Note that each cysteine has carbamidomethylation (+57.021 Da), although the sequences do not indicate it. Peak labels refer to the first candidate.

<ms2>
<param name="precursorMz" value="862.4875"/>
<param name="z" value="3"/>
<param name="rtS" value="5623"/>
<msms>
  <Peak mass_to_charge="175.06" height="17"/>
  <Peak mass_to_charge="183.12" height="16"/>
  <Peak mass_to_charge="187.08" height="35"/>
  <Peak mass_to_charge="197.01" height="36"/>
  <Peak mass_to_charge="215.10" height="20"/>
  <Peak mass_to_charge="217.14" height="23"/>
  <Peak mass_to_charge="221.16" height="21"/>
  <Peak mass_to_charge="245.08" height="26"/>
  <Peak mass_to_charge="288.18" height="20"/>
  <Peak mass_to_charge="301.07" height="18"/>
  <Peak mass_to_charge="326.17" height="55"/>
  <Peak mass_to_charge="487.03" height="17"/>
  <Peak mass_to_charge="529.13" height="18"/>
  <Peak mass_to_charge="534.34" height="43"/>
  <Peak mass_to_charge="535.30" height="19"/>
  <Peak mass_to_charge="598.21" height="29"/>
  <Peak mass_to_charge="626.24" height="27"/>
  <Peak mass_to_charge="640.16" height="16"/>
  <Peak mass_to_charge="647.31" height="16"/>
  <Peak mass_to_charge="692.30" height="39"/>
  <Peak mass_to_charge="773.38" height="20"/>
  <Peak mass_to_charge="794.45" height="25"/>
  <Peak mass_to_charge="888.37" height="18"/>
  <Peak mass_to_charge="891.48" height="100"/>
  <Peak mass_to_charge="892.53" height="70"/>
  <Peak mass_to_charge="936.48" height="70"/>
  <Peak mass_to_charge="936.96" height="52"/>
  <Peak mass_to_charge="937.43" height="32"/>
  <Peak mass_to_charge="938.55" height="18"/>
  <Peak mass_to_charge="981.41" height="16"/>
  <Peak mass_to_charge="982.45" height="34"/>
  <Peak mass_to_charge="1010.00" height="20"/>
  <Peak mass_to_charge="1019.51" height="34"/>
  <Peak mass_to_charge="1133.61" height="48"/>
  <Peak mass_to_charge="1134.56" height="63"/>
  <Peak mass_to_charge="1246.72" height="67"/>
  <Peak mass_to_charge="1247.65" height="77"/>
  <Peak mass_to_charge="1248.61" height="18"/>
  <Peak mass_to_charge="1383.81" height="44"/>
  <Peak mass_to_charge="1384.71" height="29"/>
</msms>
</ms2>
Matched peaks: 175.06 -> y1; 288.18 -> y2; 534.34 -> y4; 647.31 -> y5; 794.45 -> y6; 891.48 -> y7; 1019.51 -> y8; 1133.61 -> y9; 1246.72 -> y10; 1383.81 -> y11; 692.30 -> y11^2; 936.48 -> y15^2; 1010.00 -> y16^2; 197.01 -> b2; 598.21 -> b15^3; 535.30 -> y4 13C; 892.53 -> y7 13C; 1384.71 -> y11 13C
Candidate: PVRLTFPLDYHLNQPFLFVLR
ID confidence: very strong, 99%
Close rivals: nothing close
PTMs: none; Precursor error: +3.4 ppm; Explained intensity: 53%; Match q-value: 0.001; Precursor neutral mass: 2584.441 Da; Order not fixed by the main ion series: P1-V2, R3-T5, P7-Y10, F18-V19

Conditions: The protease here was trypsin. Fragmentation was carried out by HCD. Low-resolution MS/MS; allow 0.5 m/z on fragment masses.